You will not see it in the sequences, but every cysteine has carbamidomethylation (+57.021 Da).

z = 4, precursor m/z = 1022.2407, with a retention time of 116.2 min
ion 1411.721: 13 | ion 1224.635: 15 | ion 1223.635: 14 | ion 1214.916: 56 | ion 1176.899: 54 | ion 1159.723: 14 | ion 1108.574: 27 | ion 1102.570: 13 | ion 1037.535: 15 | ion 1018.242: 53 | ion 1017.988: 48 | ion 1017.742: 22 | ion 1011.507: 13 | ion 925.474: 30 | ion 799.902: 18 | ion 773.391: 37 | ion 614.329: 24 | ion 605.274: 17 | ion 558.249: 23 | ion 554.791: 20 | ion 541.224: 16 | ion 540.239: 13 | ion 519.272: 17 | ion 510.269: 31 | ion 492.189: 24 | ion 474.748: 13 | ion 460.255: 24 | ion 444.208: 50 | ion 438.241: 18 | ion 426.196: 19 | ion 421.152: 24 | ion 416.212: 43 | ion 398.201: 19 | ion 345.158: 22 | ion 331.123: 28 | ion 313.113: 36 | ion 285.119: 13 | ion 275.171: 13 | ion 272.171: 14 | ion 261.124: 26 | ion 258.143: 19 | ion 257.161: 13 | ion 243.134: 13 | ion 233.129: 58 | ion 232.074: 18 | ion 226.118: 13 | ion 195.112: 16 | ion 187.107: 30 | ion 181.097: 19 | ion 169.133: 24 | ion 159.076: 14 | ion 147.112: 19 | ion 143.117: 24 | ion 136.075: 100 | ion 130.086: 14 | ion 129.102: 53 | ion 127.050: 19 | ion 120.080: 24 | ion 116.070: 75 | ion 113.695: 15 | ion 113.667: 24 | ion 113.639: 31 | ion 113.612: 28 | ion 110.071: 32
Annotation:
y1 +K: 147.112
y2 +Q: 275.171
y29^3: 1176.899
y30^3 +N: 1214.916
b4: 331.123
b5 +I: 444.208
b6 +N: 558.249
y1-H2O: 129.102
y1-NH3: 130.086
y2-H2O: 257.161
y2-NH3: 258.143
b4-H2O: 313.113
b5-H2O: 426.196
b6-H2O: 540.239
b6-NH3: 541.224
a5: 416.212
precursor-H2O^4: 1017.742
precursor-NH3^4: 1017.988
int(CAL): 345.158
int(PYC): 421.152
int(PYCA): 492.189
int(PYCAL): 605.274
imm(H): 110.071
imm(F): 120.080
imm(Y): 136.075
precursor-NH3^4 isotope: 1018.242
Hits:
- N[Deamidated]GTGINPYCALIEEAYGLDKIEFLQSHENQEIYQK [weak]
Observed mass: 4084.934 Da

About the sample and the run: The sample was obtained from Homo sapiens. Conditions of this sample: strain: Expi293F; material: purified recombinant PBAF complex bound to acetylated nucleosome; treatment: DSS cross-linking with ADP-BeF3. Peptides were generated by digestion with trypsin. Instrument: Q Exactive, HCD.